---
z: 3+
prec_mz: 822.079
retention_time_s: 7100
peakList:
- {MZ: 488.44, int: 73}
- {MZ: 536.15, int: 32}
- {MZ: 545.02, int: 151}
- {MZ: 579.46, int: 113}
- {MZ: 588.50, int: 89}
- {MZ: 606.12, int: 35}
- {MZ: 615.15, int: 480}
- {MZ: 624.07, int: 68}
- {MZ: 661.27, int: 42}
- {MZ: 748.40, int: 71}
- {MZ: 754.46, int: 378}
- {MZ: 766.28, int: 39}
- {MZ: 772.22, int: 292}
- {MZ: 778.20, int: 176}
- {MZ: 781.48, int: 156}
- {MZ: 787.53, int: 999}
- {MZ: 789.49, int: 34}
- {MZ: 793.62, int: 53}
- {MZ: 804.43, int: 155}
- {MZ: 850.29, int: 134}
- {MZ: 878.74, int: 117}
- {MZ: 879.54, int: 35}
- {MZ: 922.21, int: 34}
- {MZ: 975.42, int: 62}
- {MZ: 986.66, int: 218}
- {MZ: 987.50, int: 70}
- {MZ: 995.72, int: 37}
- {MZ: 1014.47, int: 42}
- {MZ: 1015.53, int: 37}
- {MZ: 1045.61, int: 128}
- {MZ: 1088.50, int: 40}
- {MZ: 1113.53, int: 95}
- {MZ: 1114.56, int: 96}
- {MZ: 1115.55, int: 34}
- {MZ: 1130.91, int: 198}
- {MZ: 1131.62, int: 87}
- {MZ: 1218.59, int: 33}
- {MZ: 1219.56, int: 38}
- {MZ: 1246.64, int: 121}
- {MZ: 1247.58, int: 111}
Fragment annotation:
  766.28 y8
  1218.59 y12
  789.49 b5
  975.42 b7 +GE
  1088.50 b8 +L
  545.02 b8++
  588.50 b9++ +S
  1246.64 b10 +A
  793.62 b13++ +PLE
  850.29 b14++ +L
  878.74 b15++ +G
  922.21 b16++ +S
  995.72 b17++ +M[Oxidation]
  1130.91 b20++ +VNG
  748.40 y8-H2O
  986.66 b17-H2O++
  1247.58 b10 isotope
ID: [TMTpro]-GPSENGELSAPLELGSM[Oxidation]VNGVS
P(correct): 90%
Formula: C97[13C]7H171N25[15N]2O39S; Monoisotopic mass: 2463.2124 Da; Explained intensity: 30%; Backbone bonds with an ion: 11 of 21; Organism: Homo sapiens; Observed mass: 2463.215 Da; Residues the ladder does not order: G1-N5, G6-E7, P11-E13, V18-G20, V21-S22

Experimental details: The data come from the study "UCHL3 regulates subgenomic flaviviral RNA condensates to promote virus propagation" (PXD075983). Species of origin: Homo sapiens. Sample conditions: strain: HEK293; material: streptavidin pulldown of cell lysate; extract: biotinylated proteins (BASU proximity labelling, streptavidin enrichment); mixed conditions: ZIKV sfRNA-BoxB or control RNA motif, Zika virus or mock infection. Protease for the digest: trypsin. Instrument used: Q Exactive HF. Fragmentation used: CID. Fragment masses are of low resolution, good to about 0.5 m/z.